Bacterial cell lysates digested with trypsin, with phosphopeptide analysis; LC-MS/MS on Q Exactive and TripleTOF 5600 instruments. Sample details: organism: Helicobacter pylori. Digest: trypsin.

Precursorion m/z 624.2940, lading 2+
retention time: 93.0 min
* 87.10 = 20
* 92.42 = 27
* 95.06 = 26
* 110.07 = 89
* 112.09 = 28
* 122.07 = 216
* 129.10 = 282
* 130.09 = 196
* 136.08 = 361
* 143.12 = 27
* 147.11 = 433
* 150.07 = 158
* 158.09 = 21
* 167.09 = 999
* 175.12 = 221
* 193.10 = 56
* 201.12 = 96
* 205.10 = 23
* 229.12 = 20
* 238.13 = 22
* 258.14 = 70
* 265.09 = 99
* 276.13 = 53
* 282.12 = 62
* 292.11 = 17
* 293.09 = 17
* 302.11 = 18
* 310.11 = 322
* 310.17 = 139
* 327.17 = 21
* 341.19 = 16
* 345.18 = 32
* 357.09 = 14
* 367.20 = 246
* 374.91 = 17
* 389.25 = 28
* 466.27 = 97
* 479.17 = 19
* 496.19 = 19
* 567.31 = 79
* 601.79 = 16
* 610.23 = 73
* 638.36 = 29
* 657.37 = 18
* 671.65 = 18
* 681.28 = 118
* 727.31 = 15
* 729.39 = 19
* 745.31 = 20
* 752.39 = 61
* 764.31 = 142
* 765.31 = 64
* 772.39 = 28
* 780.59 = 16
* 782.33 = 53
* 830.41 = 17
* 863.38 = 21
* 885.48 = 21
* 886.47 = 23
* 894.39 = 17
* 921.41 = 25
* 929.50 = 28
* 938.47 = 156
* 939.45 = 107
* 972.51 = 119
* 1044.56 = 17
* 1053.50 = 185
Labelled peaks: 147.11 y1+ | 310.17 y2+ | 367.20 y3+ | 466.27 y4+ | 567.31 y5+ | 638.36 y6+ | 752.39 y7+ | 938.47 y8+ | 1053.50 y9+ | 310.11 b2+ | 496.19 b3+ | 610.23 b4+ | 681.28 b5+ | 782.33 b6+ | 129.10 y1-H2O+ | 130.09 y1-NH3+ | 292.11 b2-H2O+ | 764.31 b6-H2O+ | 765.31 b6-NH3+ | 863.38 b7-H2O+ | 167.09 a1+ | 282.12 a2+ | 201.12 internal-TV | 258.14 internal-TVG | 302.11 internal-DW | 110.07 imm. H | 136.08 imm. Y
Suggested sequence: (cam)-HDWNATVGYK (65%) / H(cam)DWNATVGYK (20%)
Same sequence; the site is what is uncertain.